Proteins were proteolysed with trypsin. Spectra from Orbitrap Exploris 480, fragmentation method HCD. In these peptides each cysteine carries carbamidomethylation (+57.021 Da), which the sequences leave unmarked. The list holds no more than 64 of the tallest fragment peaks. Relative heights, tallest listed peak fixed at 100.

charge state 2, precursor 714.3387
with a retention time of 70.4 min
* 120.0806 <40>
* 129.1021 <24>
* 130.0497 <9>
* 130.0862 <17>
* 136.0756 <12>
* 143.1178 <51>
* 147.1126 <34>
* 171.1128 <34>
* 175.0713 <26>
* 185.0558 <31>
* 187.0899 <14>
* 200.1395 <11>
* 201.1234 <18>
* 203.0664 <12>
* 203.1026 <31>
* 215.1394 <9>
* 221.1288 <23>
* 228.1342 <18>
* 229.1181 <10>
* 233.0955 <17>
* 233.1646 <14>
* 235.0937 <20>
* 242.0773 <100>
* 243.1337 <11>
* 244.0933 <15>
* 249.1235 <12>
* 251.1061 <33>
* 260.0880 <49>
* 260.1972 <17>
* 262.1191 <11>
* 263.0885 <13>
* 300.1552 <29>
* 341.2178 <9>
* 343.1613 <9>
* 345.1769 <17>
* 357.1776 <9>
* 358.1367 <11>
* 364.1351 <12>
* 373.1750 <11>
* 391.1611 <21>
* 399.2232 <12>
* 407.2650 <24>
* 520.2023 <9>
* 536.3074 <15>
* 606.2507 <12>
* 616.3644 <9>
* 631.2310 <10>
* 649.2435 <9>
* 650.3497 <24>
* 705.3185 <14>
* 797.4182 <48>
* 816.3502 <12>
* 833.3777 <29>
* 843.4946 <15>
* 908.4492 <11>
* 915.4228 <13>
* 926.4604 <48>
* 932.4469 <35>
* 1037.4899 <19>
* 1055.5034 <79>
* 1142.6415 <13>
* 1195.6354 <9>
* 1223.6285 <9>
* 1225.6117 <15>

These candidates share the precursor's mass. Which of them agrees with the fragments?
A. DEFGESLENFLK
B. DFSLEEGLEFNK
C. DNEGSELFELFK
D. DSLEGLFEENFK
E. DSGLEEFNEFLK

Candidate E: DSGLEEFNEFLK. Tally of matched b and y ions: 4 for A, 2 for B, 3 for C, 4 for D and 12 for E.

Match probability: 99%
Ion assignments: 120.08 [imm F]; 129.10 [y_1-18]; 130.09 [y_1-17]; 143.12 [GL-28 internal]; 147.11 [y_1]; 171.11 [GL internal]; 175.07 [a_2]; 185.06 [b_2-18]; 203.07 [b_2]; 215.14 [LE-28 internal]; 242.08 [b_3-18]; 243.13 [LE internal]; 244.09 [NE internal]; 260.09 [b_3]; 260.20 [y_2]; 262.12 [FN internal]; 300.16 [GLE internal]; 345.18 [a_4]; 373.18 [b_4]; 391.16 [EFN internal]; 407.27 [y_3]; 520.20 [EEFN internal]; 536.31 [y_4]; 650.35 [y_5]; 797.42 [y_6]; 908.45 [y_7-18]; 926.46 [y_7]; 1037.49 [y_8-18]; 1055.50 [y_8]; 1225.61 [y_10]